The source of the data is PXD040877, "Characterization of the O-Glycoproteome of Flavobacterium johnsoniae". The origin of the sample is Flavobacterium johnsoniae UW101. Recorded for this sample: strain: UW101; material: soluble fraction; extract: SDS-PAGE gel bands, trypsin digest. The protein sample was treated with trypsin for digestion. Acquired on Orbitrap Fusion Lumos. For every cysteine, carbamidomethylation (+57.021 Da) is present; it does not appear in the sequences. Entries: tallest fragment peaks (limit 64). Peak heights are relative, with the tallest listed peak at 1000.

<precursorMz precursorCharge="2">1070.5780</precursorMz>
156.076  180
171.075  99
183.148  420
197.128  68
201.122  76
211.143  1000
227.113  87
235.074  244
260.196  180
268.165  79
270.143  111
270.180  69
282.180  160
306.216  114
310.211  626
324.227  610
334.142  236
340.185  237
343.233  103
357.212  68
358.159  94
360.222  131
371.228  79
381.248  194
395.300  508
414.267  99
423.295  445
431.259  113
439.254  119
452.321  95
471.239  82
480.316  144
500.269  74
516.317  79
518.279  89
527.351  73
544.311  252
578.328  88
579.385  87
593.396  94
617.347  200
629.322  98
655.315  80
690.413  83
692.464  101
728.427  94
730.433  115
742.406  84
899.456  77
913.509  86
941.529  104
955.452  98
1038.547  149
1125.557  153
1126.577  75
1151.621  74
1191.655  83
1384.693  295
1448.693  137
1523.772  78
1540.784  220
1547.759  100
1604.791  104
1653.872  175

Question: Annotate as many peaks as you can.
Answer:
- y2 +LK, 260.196
- y4 +EE, 518.279
- y5 +V, 617.347
- y6 +I, 730.433
- y13, 1448.693
- y14 +V, 1547.759
- y15 +G, 1604.791
- b2 +LP, 211.143
- b3 +L, 324.227
- b4 +V, 423.295
- b6 +LG, 593.396
- b7 +V, 692.464
- y3-H2O, 371.228
- y4-H2O, 500.269
- y8-CH4SO, 941.529
- y13-CH4SO, 1384.693
- y15-CH4SO, 1540.784
- y16-CH4SO, 1653.872
- b3-H2O, 306.216
- a2, 183.148
- a4, 395.300
- internal VLG, 270.180
- internal PLV, 310.211
- internal VEE, 358.159
- internal IVEE, 471.239
- internal PLVLG, 480.316
- internal PLVLGV, 579.385

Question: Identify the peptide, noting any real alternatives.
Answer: LPLVLGVGGNNTM[Oxidation]QIVEELK (0.99)

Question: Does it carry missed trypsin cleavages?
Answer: It has none.

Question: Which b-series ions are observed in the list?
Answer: b2, b3, b4, b6 and b7.